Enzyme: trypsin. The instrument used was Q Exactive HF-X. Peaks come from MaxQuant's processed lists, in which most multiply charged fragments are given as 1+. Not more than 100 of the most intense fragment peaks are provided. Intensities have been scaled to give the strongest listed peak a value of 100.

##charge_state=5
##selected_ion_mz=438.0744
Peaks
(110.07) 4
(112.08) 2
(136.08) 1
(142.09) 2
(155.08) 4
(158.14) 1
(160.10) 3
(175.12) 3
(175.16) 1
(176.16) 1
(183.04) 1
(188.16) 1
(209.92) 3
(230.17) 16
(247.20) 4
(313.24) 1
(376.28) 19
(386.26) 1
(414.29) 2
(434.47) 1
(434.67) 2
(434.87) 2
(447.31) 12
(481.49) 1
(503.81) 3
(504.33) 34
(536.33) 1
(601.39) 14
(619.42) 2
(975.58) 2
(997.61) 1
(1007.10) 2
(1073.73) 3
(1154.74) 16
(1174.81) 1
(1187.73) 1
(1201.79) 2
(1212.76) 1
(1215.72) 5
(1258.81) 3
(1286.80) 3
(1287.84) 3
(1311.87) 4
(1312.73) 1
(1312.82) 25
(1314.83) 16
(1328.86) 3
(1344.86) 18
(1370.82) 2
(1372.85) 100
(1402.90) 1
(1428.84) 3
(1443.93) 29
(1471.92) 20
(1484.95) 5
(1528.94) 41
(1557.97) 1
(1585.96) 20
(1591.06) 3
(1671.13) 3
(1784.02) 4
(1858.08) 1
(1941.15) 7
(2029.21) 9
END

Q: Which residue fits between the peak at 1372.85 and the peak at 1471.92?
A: Spacing 99.07 -> valine (V), residue mass 99.07.

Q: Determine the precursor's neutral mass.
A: M = (m/z − 1.00728) × 5 = 2185.336 Da.

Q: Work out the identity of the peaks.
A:
m/z 376.28: y1 +K[TMT6plex]
m/z 447.31: y2 +A
m/z 504.33: y3 +G
m/z 601.39: y4 +P
m/z 1073.73: b3 +[TMT6plex]-K[TMT6plex]K[TMT6plex]E
m/z 1201.79: b5 +AG
m/z 1258.81: b6 +G
m/z 1372.85: b8 +GG
m/z 1471.92: b9 +V
m/z 1528.94: b10 +G
m/z 1585.96: b11 +G
m/z 1344.86: a8
m/z 1443.93: a9
m/z 1557.97: a11
m/z 434.47: precursor-H2O^5
m/z 434.67: precursor-NH3^5
m/z 155.08: internal GP
m/z 230.17: intact tag
m/z 434.87: precursor-NH3^5 iso1

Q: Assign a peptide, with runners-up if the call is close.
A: [TMT6plex]-K[TMT6plex]K[TMT6plex]EAGGGGVGGPGAK[TMT6plex] 0.99